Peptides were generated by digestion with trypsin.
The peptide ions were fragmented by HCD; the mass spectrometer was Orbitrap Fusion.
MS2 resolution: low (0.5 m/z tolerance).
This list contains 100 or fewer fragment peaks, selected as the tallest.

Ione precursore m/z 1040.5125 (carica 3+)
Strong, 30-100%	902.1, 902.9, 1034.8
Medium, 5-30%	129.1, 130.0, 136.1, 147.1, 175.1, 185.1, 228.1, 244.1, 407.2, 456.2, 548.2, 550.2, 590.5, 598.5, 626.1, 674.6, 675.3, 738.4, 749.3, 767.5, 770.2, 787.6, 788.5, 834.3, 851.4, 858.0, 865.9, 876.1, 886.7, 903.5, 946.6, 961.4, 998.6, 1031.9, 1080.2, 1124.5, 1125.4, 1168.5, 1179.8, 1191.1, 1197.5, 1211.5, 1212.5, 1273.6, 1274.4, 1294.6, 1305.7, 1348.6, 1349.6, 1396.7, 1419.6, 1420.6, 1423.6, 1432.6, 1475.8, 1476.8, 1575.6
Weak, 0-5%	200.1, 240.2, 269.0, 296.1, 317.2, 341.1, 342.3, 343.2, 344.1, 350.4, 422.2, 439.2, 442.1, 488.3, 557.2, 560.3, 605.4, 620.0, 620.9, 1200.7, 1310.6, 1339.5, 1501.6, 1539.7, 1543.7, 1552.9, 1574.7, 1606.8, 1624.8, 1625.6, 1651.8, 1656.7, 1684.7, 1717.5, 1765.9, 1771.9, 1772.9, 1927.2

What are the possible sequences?
1. EKALDALRQVGLENYAHSYPDELSGGMR - 0.99

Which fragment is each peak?
precursor-18^3 (1034.8), y9 (961.4), y11 (1211.5), b19^2 (1080.2), y10 (1124.5), b18^2 or y18^2 (998.6), y12 (1348.6), y12+i (1349.6), b13 or y26-17^2 (1423.6), y10+i (1125.4), y7 (749.3), b15^2 (851.4), y11+i (1212.5), y1 (175.1), immonium Y (136.1), y13+i (1420.6), y13 (1419.6), b12 (1294.6), y24^2 (1339.5), b16 (1771.9), b5 (557.2), b4 (442.1), b16+i (1772.9)

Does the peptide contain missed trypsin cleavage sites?
2 altogether: after K2 and R8.

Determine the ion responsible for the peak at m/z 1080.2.
The identity of the m/z 1080.2 peak is b19^2: the first 19 residues (EKALDALRQVGLENYAHSY), charge 2+.

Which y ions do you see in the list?
y1, y7, y9, y10, y11, y12, y13 and y24.